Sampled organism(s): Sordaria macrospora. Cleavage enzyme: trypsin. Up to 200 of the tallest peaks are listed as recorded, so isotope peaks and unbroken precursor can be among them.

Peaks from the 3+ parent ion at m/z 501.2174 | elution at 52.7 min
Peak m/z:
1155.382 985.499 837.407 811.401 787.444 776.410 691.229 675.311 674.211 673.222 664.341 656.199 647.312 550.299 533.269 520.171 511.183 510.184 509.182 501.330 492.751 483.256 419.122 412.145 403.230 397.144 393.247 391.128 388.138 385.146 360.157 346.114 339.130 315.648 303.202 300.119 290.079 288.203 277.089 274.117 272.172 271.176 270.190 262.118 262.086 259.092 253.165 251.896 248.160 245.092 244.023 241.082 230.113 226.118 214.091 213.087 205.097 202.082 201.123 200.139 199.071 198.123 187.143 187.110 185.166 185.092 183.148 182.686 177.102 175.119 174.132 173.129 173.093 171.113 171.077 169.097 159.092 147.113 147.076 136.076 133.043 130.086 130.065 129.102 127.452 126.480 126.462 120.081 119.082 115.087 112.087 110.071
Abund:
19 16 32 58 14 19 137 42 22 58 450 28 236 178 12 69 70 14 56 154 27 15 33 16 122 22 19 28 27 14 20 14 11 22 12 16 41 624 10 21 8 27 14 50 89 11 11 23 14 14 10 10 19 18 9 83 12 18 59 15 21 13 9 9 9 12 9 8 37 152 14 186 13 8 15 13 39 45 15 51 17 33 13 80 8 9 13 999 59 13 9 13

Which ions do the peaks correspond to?
175.119 y1 +R
288.203 y2 +L
403.230 y3 +D
550.299 y4 +F
664.341 y5 +N
811.401 y6 +F
262.086 b2 +TC(+57.02)
391.128 b3 +E
520.171 b4 +E
691.229 b6 +NG
270.190 y2-18
271.176 y2-17
533.269 y4-17
647.312 y5-17
673.222 b6-18
674.211 b6-17
177.102 internal-GF-28
205.097 internal-GF
241.082 internal-EE-18
259.092 internal-EE
262.118 internal-FN
290.079 internal-C(+57.02)E
419.122 internal-C(+57.02)EE
112.087 imm(R-17)
120.081 imm(F)
133.043 imm(C(cam))

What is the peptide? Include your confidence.
TC(+57.02)EENGFNFDLR
Confidence in the match: 99%

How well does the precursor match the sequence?
The mass error is 0.0 ppm, as the calculated m/z is 501.2174.

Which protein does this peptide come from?
Methylenetetrahydrofolate dehydrogenase [NAD(+)] (SMACR_00239, A0A8S9A912), residues 108 to 119.

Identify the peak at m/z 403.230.
m/z 403.230 is labelled y3, which refers to the last 3 residues (DLR), charge 1+.

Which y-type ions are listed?
y1, y2, y3, y4, y5 and y6.